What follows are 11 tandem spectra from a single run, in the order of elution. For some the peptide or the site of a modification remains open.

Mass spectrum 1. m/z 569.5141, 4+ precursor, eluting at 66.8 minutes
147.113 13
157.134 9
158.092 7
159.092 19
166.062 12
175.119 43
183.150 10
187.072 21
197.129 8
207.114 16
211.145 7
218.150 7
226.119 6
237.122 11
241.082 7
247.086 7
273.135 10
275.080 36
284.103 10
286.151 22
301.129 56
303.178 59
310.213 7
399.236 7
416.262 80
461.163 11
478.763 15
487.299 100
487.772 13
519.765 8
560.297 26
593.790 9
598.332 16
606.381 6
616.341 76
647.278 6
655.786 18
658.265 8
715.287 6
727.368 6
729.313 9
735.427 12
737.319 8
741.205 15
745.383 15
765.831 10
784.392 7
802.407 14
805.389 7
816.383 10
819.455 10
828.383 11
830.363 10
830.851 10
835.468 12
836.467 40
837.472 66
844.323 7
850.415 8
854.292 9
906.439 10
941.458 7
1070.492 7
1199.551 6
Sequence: NC(+57.02)WGK(+57.02)IGGHGGEYGEEALQR, 0.35; alternatively NC(+57.02)WGKIGGH(+57.02)GGEYGEEALQR, 0.30
Observed mass: 2274.027 Da
Peak identities for the first candidate: {"487.30": "y4", "416.26": "y3", "616.34": "y5", "303.18": "y2", "175.12": "y1", "275.08": "b2", "286.15": "y2-NH3", "187.07": "GE internal", "159.09": "imm(W)", "655.79": "b12^2", "598.33": "y5-H2O", "745.38": "y6", "802.41": "y7", "461.16": "b3", "816.38": "b6", "765.83": "b14^2", "737.32": "b13^2", "247.09": "a2", "399.24": "y3-NH3", "158.09": "y1-NH3", "784.39": "y7-H2O", "727.37": "y6-H2O", "647.28": "b12-NH3^2"}

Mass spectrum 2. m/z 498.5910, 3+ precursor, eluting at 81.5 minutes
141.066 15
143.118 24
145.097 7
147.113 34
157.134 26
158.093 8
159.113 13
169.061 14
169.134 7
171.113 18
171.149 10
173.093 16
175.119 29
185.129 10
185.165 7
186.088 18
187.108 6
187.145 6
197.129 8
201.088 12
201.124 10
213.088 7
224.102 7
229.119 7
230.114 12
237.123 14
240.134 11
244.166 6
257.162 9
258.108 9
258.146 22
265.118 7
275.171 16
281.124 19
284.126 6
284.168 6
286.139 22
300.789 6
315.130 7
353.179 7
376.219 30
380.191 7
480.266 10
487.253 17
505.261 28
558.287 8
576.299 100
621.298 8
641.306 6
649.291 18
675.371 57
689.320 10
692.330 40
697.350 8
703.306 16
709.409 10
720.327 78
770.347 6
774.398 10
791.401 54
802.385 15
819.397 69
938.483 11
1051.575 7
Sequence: no peptide assigned
Observed mass: 1492.751 Da

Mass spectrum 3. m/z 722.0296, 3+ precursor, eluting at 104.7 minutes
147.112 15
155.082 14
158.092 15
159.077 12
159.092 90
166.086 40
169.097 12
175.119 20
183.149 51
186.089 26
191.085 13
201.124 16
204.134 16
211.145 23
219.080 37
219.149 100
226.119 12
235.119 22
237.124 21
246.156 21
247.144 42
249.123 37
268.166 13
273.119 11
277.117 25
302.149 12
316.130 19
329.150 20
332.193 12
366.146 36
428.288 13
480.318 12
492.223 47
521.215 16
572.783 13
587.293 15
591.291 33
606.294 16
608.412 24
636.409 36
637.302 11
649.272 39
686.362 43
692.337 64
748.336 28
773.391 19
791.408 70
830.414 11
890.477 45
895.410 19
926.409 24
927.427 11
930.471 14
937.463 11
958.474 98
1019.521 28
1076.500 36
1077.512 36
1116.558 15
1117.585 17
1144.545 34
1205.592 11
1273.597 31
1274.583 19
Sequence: RPDFAVSGQWEVVTVC(+57.02)QGK at M+1, 0.99
Bond coverage: 14 of 18 | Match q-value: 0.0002 | Organism: Rattus norvegicus | Observed mass: 2163.067 Da (M+1 peak)
Peak identities: {"958.47": "b9", "159.09": "imm(W)", "791.41": "y7", "692.34": "y6", "492.22": "y4", "890.48": "y8", "686.36": "b6", "1144.55": "b10", "591.29": "y5", "1273.60": "b11", "1019.52": "y9", "186.09": "GQ internal", "316.13": "WE internal", "773.39": "b7", "201.12": "VT internal", "204.13": "y2", "1116.56": "a10", "158.09": "GQ-CO internal", "587.29": "b5", "147.11": "y1", "572.78": "b10^2", "332.19": "y3", "637.30": "b11^2", "830.41": "b8", "1205.59": "y10", "273.12": "SGQ internal"}

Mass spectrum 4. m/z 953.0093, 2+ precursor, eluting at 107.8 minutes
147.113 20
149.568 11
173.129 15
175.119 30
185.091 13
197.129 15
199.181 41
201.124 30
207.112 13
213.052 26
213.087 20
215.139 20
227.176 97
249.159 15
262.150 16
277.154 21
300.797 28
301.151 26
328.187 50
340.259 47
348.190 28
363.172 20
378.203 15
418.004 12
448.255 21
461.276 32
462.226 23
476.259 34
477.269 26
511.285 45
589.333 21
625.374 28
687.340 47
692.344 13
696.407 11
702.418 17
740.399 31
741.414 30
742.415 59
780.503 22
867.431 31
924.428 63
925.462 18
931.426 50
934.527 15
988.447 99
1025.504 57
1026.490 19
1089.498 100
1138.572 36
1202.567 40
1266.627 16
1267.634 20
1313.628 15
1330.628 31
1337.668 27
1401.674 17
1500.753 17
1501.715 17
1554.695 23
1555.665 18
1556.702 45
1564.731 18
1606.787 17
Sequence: LIIYAQLTGPM(+15.99)PQAESR at M+1, 0.80; alternatively LIIYAQLTGP(+15.99)MPQAESR at M+1, 0.10
Observed mass: 1904.004 Da (M+1 peak)
Peak identities for the first candidate: {"1089.50": "y10", "988.45": "y9", "227.18": "b2", "1025.50": "y10-CH4SO", "931.43": "y8", "340.26": "b3", "687.34": "y6", "199.18": "a2", "1202.57": "y11", "461.28": "IIYA internal", "867.43": "y8-CH4SO", "1330.63": "y12", "175.12": "y1", "348.19": "IYA internal", "1337.67": "y13-CH4SO", "462.23": "y4", "1564.73": "y14", "1401.67": "y13", "702.42": "b6", "262.15": "y2", "1313.63": "y12-NH3", "692.34": "y13-H2O^2"}

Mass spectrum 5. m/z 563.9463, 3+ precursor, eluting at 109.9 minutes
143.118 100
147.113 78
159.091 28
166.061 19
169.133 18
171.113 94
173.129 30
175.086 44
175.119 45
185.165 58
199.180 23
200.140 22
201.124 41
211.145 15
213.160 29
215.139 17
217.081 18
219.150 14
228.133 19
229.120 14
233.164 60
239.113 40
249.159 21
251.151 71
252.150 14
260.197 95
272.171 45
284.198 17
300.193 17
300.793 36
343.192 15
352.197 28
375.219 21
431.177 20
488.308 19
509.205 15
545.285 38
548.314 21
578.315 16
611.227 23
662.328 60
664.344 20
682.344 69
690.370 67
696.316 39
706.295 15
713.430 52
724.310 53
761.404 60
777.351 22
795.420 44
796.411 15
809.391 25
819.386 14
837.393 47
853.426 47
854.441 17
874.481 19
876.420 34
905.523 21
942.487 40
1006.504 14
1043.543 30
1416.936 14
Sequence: AGTEETILYSDIDLK and a sodium ion in place of a proton (+21.982 Da), position not fixed by the fragments, 0.90
Organism: Rattus norvegicus | Observed mass: 1688.817 Da
Peak identities: {"260.20": "y2", "147.11": "y1", "690.37": "y6", "724.31": "b7", "837.39": "b8", "853.43": "y7", "696.32": "a7", "611.23": "b6", "375.22": "y3", "431.18": "SDID internal", "488.31": "y4", "706.30": "b7-H2O", "819.39": "b8-H2O"}

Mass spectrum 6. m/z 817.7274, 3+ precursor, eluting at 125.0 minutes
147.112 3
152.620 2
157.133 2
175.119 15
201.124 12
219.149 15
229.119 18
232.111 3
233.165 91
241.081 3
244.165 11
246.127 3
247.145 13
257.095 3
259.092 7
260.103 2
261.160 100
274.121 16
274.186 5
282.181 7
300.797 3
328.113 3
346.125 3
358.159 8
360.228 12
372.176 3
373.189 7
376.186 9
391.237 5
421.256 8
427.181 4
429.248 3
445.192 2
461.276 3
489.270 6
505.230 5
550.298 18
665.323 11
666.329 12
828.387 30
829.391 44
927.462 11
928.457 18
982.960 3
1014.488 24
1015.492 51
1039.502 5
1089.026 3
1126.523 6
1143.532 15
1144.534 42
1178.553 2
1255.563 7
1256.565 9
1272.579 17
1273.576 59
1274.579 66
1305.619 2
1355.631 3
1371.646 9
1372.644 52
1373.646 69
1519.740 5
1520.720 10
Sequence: LC(+57.02)VIAEC(+57.02)GELKEGDEWGIFPK at M+1, 0.35
Observed mass: 2450.160 Da (M+1 peak)
Peak identities: {"829.39": "b7-H2O 13C", "828.39": "b7-H2O", "274.12": "b2", "1143.53": "b20-H2O^2", "244.17": "y2", "373.19": "b3", "391.24": "y3", "1039.50": "y18^2", "982.96": "y17^2", "147.11": "y1", "246.13": "a2", "1089.03": "y19^2"}

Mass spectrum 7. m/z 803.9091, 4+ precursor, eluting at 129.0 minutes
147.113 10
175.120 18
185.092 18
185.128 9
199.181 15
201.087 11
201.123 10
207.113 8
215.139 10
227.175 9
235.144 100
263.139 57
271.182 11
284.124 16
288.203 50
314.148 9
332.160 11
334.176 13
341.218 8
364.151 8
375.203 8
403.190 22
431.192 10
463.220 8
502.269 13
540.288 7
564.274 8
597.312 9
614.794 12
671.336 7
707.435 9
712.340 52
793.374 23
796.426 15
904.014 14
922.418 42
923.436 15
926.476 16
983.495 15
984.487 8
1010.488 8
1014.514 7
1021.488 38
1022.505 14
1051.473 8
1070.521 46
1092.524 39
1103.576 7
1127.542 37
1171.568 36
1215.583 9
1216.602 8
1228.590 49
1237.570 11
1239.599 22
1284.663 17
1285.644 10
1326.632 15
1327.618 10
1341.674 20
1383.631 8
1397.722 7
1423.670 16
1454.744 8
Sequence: VYAELTVSHQSPGEFLLITGSGSELH(+57.02)DLR, 0.60; alternatively VYAELTVSHQSPGEFLLITGSGSE(+57.02)LHDLR, 0.05
Observed mass: 3211.607 Da
Peak identities for the first candidate: {"235.14": "a2", "263.14": "b2", "288.20": "y2", "1228.59": "y11", "1070.52": "y9", "1127.54": "y10", "1341.67": "y12", "175.12": "y1", "185.09": "SP internal", "926.48": "y7", "284.12": "PGE internal", "983.50": "y8", "199.18": "LL-CO internal", "334.18": "b3", "614.79": "y11^2", "201.09": "AE internal", "431.19": "PGEF internal", "215.14": "LT internal", "201.12": "TV internal", "1215.58": "b11", "227.18": "LL internal", "597.31": "y4", "463.22": "b4", "564.27": "y10^2", "1454.74": "y13", "364.15": "YAE internal", "671.34": "y12^2"}

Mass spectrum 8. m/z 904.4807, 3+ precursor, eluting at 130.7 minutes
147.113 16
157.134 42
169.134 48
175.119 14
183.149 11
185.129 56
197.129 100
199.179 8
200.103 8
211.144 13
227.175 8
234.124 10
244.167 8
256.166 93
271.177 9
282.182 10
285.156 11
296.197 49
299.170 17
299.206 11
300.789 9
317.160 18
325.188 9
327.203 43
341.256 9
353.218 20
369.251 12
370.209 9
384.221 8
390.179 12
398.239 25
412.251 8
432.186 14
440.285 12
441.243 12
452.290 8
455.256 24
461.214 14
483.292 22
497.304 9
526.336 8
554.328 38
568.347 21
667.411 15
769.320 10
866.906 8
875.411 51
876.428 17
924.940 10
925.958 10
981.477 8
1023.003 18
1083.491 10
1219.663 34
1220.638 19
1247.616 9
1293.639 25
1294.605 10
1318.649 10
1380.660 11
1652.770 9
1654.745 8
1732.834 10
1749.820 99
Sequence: AIAIAAGVPVVPGTNSPINSLHEAHEF, 0.99
Precursor error: +4.6 ppm | Bond coverage: 14 of 26 | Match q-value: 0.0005 | Organism: Rattus norvegicus | Observed mass: 2710.420 Da
Peak identities: {"1749.82": "y16", "256.17": "b3", "185.13": "b2", "875.41": "y16^2", "296.20": "VPV internal", "327.20": "AIAA internal", "157.13": "a2", "1293.64": "y11", "568.35": "b7", "353.22": "GVPV internal", "1023.00": "y19^2", "299.17": "AAGV internal", "667.41": "b8", "432.19": "y3", "369.25": "b4", "440.29": "b5", "1380.66": "y12", "1083.49": "y9", "769.32": "y6", "924.94": "y17^2", "341.26": "a4", "1652.77": "y15", "325.19": "PIN internal", "866.91": "y16-NH3^2", "200.10": "AAG internal"}

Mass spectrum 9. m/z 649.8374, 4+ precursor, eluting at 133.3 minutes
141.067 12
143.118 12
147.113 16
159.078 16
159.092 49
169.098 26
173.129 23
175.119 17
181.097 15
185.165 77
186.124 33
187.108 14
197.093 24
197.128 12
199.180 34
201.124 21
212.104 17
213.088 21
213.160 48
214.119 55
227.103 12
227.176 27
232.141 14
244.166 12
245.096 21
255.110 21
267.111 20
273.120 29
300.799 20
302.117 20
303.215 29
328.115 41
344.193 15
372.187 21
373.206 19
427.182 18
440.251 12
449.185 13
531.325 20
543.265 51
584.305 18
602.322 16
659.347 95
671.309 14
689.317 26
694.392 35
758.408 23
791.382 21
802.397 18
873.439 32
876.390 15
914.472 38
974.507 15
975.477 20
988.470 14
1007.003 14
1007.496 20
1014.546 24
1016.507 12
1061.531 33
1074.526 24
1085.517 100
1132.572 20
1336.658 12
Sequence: EHWVHILVPM(+15.99)GFAFGYYLDRK at M+2, 0.85
Bond coverage: 12 of 20 | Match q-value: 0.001 | Organism: Rattus norvegicus | Observed mass: 2595.320 Da (M+2 peak)
Peak identities: {"159.09": "imm(W)", "914.47": "y7", "694.39": "y5", "1061.53": "y8", "303.22": "y2", "689.32": "b5", "1014.55": "b8", "302.12": "PM(+15.99)G internal", "267.11": "b2", "531.33": "y4", "1132.57": "y9", "802.40": "b6", "147.11": "y1", "671.31": "b5-H2O", "449.19": "PM(+15.99)GF internal", "1336.66": "y11"}

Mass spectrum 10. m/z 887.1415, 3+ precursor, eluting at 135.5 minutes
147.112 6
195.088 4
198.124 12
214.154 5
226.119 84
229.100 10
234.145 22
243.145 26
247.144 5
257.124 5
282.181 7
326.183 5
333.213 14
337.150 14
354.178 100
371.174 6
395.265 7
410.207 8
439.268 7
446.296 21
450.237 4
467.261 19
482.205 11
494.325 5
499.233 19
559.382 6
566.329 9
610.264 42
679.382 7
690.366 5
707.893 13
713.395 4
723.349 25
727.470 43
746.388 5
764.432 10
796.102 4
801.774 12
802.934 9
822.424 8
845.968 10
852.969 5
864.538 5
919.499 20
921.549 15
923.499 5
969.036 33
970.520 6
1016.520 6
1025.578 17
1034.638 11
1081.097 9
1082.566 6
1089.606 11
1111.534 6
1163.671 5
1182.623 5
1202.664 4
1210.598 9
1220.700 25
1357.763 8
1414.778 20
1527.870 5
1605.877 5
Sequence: C(+57.02)LPQQ(-17.03)IVFYIGHGELGHPAILVSK, 0.60; alternatively C(+57.02)LPQ(-17.03)QIVFYIGHGELGHPAILVSK, 0.10
Observed mass: 2658.403 Da
Peak identities for the first candidate: {"226.12": "PQ internal", "727.47": "y7", "610.26": "b5", "969.04": "y18^2", "723.35": "b6", "1220.70": "y12", "234.15": "y2", "446.30": "y4", "919.50": "y17^2", "1414.78": "y14", "499.23": "b4", "1025.58": "y19^2", "921.55": "y9", "333.21": "y3", "337.15": "PQQ(-17.03) internal", "707.89": "y14^2", "198.12": "PQ-CO internal", "482.21": "b4-NH3", "1034.64": "y10", "845.97": "y16^2", "764.43": "y15^2", "1081.10": "y20^2", "822.42": "b7", "1357.76": "y13", "410.21": "VFY internal", "395.27": "PAIL internal", "679.38": "y13^2", "282.18": "PAI internal", "559.38": "y5", "147.11": "y1", "371.17": "b3", "247.14": "VF internal", "864.54": "y8", "1527.87": "y15", "1163.67": "y11", "195.09": "GH internal", "450.24": "LPQQ(-17.03) internal", "796.10": "y22^3"}

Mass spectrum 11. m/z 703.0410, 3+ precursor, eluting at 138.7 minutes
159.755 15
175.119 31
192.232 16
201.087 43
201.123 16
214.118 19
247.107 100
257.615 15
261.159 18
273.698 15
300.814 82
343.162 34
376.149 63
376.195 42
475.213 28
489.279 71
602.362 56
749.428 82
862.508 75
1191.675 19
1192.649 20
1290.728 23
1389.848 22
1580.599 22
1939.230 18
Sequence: (+27.99)-FAEVENVVDTILFLLSNR, 0.85
Precursor error: +0.7 ppm | Bond coverage: 11 of 17 | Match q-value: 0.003 | Organism: Rattus norvegicus | Observed mass: 2106.101 Da
Peak identities: {"247.11": "b2", "749.43": "y6", "862.51": "y7", "489.28": "y4", "376.15": "b3", "602.36": "y5", "201.09": "AE internal", "376.20": "y3", "343.16": "VEN internal", "175.12": "y1", "475.21": "b4", "1290.73": "y11", "1191.68": "y10", "214.12": "NV internal", "261.16": "LF internal", "201.12": "LS internal"}

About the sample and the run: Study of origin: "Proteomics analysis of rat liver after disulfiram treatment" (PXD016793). This one is from Rattus norvegicus. Liver homogenized in sodium deoxycholate buffer, reduced/alkylated (TCEP, chloroacetamide), trypsin digested, SDB-RPS StageTip cleanup; nanoLC C18 120 min gradient, Q Exactive HF-X DDA top20 HCD positive mode; MaxQuant LFQ. Sample details: strain: Sprague-Dawley; material: liver; treatment: disulfiram; dose: 100 mg/kg body weight; medium: standard diet; time: 12 weeks. Protein cleavage by trypsin. Fragmented by HCD.